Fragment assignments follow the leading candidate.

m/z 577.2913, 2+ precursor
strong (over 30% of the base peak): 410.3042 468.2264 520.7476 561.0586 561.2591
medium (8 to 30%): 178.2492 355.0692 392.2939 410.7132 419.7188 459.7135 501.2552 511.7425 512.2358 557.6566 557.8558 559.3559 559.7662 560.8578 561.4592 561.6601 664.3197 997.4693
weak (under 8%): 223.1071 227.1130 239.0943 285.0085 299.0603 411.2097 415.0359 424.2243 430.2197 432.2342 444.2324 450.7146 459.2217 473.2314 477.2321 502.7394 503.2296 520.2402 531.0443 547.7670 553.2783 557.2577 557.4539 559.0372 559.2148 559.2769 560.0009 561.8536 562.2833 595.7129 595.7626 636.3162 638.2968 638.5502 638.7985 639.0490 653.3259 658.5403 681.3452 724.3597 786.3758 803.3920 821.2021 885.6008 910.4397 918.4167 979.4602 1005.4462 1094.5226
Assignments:
  653.3259 y5
  724.3597 y6 +A
  910.4397 y7 +W
  997.4693 y8 +S
  430.2197 b3 +RSW
  501.2552 b4 +A
  664.3197 b5 +Y
  410.7132 b6 2+ +R
  468.2264 b7 2+ +D
  511.7425 b8 2+ +S
  473.2314 y4-NH3
  979.4602 y8-H2O
  227.1130 b2-NH3
  803.3920 b6-NH3
  918.4167 b7-NH3
  459.2217 b7-H2O 2+
  459.7135 b7-NH3 2+
  1005.4462 b8-NH3
  502.7394 b8-H2O 2+
  503.2296 b8-NH3 2+
Possible peptides:
1) RSWAYRDSL: 0.99
Mass error: +0.4 ppm
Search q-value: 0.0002
Source protein: Epithelial-stromal interaction protein 1 (EPSTI1, Q96J88)
Protein positions: 232-240
Protein's organism: Homo sapiens
Observed mass: 1152.568 Da

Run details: Derived from Homo sapiens. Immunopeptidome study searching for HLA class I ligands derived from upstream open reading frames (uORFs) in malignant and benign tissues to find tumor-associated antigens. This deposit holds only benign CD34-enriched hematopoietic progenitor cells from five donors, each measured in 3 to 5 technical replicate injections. Conditions of this sample: material: CD34-enriched hematopoietic progenitor cells from mobilized blood; clinical group: benign (no hematological malignancy); extract: HLA class I peptides (W6/32 immunoaffinity); method: nano-LC-MS/MS, Orbitrap Fusion Lumos, CID, positive. Digestion protocol: none (no protease). Fragmentation by CID.